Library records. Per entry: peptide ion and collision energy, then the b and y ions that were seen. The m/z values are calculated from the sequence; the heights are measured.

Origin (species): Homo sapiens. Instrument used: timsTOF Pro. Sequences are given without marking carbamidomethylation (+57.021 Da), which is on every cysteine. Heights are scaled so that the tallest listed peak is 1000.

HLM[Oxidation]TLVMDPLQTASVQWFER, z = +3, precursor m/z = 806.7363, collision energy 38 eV
527.757   1000 b9^2
698.852   1000 b12^2
951.468   924 y7
957.453   805 b8
711.386   771 b6
306.662   678 b5^2
499.233   644 b4
1251.612   636 y10
511.756   610 y8^2
734.370   576 b13^2
584.299   559 b10^2
1054.506   559 b9
765.368   508 y5
1022.505   508 y8
842.426   500 b7
648.328   483 b11^2
637.309   466 y4
864.436   466 y6
479.230   449 b8^2
731.378   449 y12^2
304.162   381 y2
451.230   347 y3
612.317   347 b5
356.197   280 b6^2
1364.696   229 y11
1123.553   220 y9
1295.649   186 b11
1167.590   85 b10

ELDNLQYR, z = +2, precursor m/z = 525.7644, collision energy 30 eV
338.182   1000 y2
466.241   991 y3
808.395   922 y6
693.368   586 y5
585.288   487 b5
579.325   336 y4
358.161   259 b3
472.204   220 b4
921.479   159 y7
713.346   125 b6

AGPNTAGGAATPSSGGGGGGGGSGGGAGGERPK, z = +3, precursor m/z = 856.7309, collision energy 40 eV
936.433   1000 y24^2
1028.973   836 y27^2
569.268   727 b7
443.230   719 y10^2
512.246   703 b6
850.391   688 y22^2
643.352   672 y6
1115.016   664 y29^2
758.348   617 y20^2
543.768   602 y13^2
900.915   586 y23^2
441.209   570 b5
1064.492   539 y28^2
869.411   516 b11
771.411   492 y8
1029.507   469 y12
1086.529   445 y13
515.257   438 y12^2
801.864   438 y21^2
1368.614   398 b18
972.486   391 y11
1172.037   391 y30^2
697.326   375 b9
768.363   367 b10
572.279   336 y14^2
586.331   312 y5
1053.496   312 b13
885.454   273 y10
600.789   219 y15^2
626.289   203 b8
971.952   195 y25^2
828.432   188 y9
340.162   180 b4
686.322   180 y18^2
629.300   86 y16^2
714.389   78 y7
1000.462   78 y26^2

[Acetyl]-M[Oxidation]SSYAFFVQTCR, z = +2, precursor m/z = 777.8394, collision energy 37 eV
564.256   1000 y4
663.324   752 y5
436.197   693 y3
810.393   626 y6
957.461   563 y7
527.181   550 b4
1028.498   546 y8
598.218   382 b5
364.117   290 b3
277.085   286 b2
991.423   210 b8
1191.562   189 y9
745.286   168 b6
892.355   156 b7
1278.594   101 y10
1365.626   92 y11
335.150   46 y2

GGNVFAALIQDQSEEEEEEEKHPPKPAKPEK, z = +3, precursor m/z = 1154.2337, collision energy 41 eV
546.267   1000 b6
1366.156   779 y23^2
328.162   701 b4
1124.042   701 y19^2
1309.615   597 y22^2
991.594   455 y9
1235.554   377 b22^2
617.304   364 b7
669.393   260 y6
730.388   195 b8
843.472   130 b9

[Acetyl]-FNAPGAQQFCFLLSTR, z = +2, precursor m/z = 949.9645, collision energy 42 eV
363.199   1000 y3
375.166   855 b3
476.283   695 y4
896.466   519 y7
276.167   496 y2
589.367   427 y5
1171.593   412 y9
1524.763   389 y13
1536.730   374 b13
304.129   344 b2
1299.651   344 y10
1427.710   336 y12
728.336   313 b7
736.435   267 y6
529.241   260 b5
1370.688   260 y11
856.395   252 b8
1043.534   244 y8
1003.463   214 b9
600.278   92 b6

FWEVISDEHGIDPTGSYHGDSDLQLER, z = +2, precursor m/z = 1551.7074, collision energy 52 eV
562.266   1000 b4
860.447   830 y7
417.246   580 y3
545.304   477 y4
463.198   409 b3
1143.510   318 b9
877.409   261 b7
1428.643   239 b12
658.388   114 y5

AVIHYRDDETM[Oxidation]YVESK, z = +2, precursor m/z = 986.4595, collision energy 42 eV
462.256   1000 y4
740.420   546 b6
625.319   500 y5
421.256   407 b4
363.187   291 y3
873.402   279 y7
1099.517   174 b9
970.474   128 b8

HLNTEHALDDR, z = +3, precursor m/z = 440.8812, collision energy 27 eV
589.294   1000 y5
290.146   668 y2
518.257   428 y4
402.193   355 b7^2
363.680   252 y6^2
535.747   243 y9^2
366.675   236 b6^2
251.150   220 b2
595.283   211 b5
478.725   195 y8^2
855.396   169 y7
365.193   153 b3
405.173   125 y3
726.353   118 y6
956.443   93 y8
466.241   35 b4
732.342   32 b6

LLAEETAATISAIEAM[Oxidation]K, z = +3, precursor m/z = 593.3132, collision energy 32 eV
765.381   1000 y7
294.148   810 y2
1222.635   518 y12
439.736   511 y8^2
365.185   401 y3
494.228   380 y4
799.420   380 b8
678.349   372 y6
728.383   358 b7
227.175   328 b2
878.465   321 y8
657.345   314 b6
556.298   299 b5
900.467   285 b9
607.312   270 y5
427.255   255 b4

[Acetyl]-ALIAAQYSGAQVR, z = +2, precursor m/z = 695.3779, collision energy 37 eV
617.337   1000 y6
340.223   843 b3
411.260   832 b4
780.400   764 y7
227.139   736 b2
1050.533   652 y10
979.496   534 y9
908.458   511 y8
482.297   438 b5
402.246   416 y3
1163.617   382 y11
610.356   376 b6
530.305   332 y5
473.283   247 y4
773.419   174 b7

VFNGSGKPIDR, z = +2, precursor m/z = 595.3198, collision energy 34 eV
500.283   1000 y4
943.496   910 y9
772.431   618 y7
685.399   553 y6
829.453   538 y8
628.378   332 y5
505.241   271 b5
1090.564   251 y10
290.146   226 y2
247.144   216 b2
690.357   206 b7
403.230   101 y3
361.187   80 b3

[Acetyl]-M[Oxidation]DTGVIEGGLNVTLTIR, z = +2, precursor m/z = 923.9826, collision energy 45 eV
502.335   1000 y4
702.451   881 y6
463.149   848 b4
1172.663   813 y11
389.251   678 y3
1043.621   678 y10
562.218   475 b5
1441.837   424 y14
1285.747   356 y12
603.382   220 y5

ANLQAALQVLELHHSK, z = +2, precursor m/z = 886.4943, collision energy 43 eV
498.267   1000 b5
234.145   954 y2
1090.600   837 y9
569.304   636 b6
750.389   604 y6
1203.684   542 y10
299.171   481 b3
371.204   481 y3
621.347   473 y5
508.263   457 y4
1345.759   403 y12
909.515   372 b9
810.447   349 b8
1022.599   349 b10
962.542   333 y8
427.230   318 b4
863.473   194 y7
1274.722   178 y11
682.388   171 b7
1151.642   85 b11